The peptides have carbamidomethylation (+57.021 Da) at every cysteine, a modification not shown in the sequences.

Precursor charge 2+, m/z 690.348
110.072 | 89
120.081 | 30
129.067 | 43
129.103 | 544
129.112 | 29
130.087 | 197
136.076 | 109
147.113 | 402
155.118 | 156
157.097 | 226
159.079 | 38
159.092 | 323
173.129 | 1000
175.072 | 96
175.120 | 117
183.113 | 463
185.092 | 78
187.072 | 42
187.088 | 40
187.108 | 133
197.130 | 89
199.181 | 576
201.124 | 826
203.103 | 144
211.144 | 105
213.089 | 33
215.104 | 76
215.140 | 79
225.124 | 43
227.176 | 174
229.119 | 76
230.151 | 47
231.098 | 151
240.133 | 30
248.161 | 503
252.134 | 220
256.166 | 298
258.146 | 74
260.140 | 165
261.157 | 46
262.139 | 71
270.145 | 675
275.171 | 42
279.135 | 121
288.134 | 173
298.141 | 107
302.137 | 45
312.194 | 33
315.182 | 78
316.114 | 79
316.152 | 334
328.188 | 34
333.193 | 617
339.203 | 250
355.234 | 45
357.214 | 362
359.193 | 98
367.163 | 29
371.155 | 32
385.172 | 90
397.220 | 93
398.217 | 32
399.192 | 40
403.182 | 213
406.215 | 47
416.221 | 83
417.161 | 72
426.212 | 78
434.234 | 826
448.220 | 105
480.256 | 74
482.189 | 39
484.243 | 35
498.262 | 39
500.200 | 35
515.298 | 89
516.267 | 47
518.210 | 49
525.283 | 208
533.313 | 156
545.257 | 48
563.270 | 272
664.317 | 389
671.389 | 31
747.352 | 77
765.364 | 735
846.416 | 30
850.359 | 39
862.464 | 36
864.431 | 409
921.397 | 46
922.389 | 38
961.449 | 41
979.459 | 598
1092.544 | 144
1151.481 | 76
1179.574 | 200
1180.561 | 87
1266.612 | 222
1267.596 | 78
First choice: ISSLDVTTEGETK
How sure: 99%
Alternatives: n/a
Mods: none
Formula: C57H98N14O25
Calculated mass: 1378.6828 Da
Share of listed intensity explained: 56%
Cleavages seen: 10 of 12
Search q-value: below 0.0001
Source protein: RNA-binding protein Vip1 (NCU05488, Q7S6V1)
Protein positions: 28-40
Taxon: Neurospora crassa
Order not fixed by the main ion series: E9-E11
Fragment matches: y1-18 at 129.103 | y1-17 at 130.087 | y1 at 147.113 | a2 at 173.129 | int SS at 175.072 | b2-18 at 183.113 | int TT-18 at 185.092 | int EG at 187.072 | int DV-28 at 187.108 | b2 at 201.124 | int TT at 203.103 | int TE-18 at 213.089 | int DV at 215.104 | int LD at 229.119 | y2-18 at 230.151 | int TE at 231.098 | y2 at 248.161 | b3-18 at 270.145 | int SLD-18 at 298.141 | int EGE at 316.114 | int SLD at 316.152 | int LDV at 328.188 | y3-18 at 359.193 | int SSLD at 403.182 | int TEGE at 417.161 | b5-18 at 498.262 | b5 at 516.267 | y5-18 at 545.257 | y5 at 563.270 | y6 at 664.317 | y7-18 at 747.352 | y7 at 765.364 | y8-18 at 846.416 | y8 at 864.431 | y9-18 at 961.449 | y9 at 979.459 | y10 at 1092.544 | y11 at 1179.574 | y12 at 1266.612

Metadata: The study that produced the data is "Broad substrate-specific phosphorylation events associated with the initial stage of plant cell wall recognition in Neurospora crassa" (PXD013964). This one is from Neurospora crassa. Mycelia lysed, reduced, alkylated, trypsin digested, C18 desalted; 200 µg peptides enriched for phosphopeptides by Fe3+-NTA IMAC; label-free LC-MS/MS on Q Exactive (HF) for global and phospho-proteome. The sample: strain: FGSC 2489; genotype: wild type; medium: Vogel's salts, pre-grown on 2% sucrose; treatment: cellobiose; dose: 0.5%; time: 2 minute. For digestion, trypsin was used.